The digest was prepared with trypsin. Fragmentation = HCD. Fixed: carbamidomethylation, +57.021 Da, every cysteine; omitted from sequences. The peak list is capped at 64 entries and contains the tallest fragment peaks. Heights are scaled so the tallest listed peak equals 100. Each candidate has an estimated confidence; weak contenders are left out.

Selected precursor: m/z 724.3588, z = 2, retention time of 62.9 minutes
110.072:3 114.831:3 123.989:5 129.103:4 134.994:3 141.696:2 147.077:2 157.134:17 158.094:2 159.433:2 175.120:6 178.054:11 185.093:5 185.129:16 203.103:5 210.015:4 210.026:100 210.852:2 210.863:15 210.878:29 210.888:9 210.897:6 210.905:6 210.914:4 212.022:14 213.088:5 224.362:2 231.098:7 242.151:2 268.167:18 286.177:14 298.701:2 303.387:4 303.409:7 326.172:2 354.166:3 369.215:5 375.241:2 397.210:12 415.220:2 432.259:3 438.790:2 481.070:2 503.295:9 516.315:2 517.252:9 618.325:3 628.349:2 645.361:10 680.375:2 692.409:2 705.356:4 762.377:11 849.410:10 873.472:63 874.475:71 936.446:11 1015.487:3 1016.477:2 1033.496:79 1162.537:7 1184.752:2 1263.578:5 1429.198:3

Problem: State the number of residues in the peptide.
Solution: Residues: 15.

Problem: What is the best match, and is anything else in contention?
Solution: ALTEPSSGSDAGSIR [very high, 99%]

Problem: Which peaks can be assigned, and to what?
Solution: 1033.50 -> y11; 268.17 -> b3-H2O; 157.13 -> a2; 185.13 -> b2; 286.18 -> b3; 397.21 -> b4-H2O; 762.38 -> y8; 936.45 -> y10; 849.41 -> y9; 517.25 -> y11^2; 503.30 -> y5; 1162.54 -> y12; 175.12 -> y1; 1263.58 -> y13; 705.36 -> y7; 1015.49 -> y11-H2O; 432.26 -> y4; 618.33 -> y6; 415.22 -> b4; 1016.48 -> y11-NH3; 375.24 -> y3; 158.09 -> y1-NH3

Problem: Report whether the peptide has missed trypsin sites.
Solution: Count: 0.

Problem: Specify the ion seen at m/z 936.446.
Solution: m/z 936.446: y10, the last 10 residues (SSGSDAGSIR), charge 1+.

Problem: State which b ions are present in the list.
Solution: b2, b3 and b4.